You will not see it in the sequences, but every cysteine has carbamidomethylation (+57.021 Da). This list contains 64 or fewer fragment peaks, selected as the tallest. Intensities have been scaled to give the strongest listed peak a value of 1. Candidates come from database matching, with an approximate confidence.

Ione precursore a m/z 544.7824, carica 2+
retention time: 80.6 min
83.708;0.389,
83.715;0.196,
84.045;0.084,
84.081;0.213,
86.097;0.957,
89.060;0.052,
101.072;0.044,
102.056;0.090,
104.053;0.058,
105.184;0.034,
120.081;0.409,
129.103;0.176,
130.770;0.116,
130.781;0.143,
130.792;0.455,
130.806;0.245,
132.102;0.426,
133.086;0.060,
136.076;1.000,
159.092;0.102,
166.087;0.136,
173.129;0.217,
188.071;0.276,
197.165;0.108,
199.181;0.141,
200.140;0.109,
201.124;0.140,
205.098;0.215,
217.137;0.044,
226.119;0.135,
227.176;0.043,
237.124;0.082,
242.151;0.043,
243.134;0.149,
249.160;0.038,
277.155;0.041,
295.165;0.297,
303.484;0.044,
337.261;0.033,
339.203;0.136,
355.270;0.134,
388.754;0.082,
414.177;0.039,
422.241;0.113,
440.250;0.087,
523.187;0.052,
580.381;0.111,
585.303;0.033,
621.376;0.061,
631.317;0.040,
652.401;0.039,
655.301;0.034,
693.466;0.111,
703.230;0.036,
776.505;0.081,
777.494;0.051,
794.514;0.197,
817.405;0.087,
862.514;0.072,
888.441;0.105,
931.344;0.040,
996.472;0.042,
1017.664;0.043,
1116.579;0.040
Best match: SLAWDMPRI
How sure: possible
Next best: -
Peak identities:
  86.097 imm(L/I)
  132.102 y1
  173.129 a2
  201.124 b2
  888.441 y7
  159.092 imm(W)
  817.405 y6
  104.053 imm(M)

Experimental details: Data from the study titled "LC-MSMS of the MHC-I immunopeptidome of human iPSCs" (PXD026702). Species sampled: Homo sapiens. No protease step here; the peptides were measured undigested. Mass spectrometer: Q Exactive HF.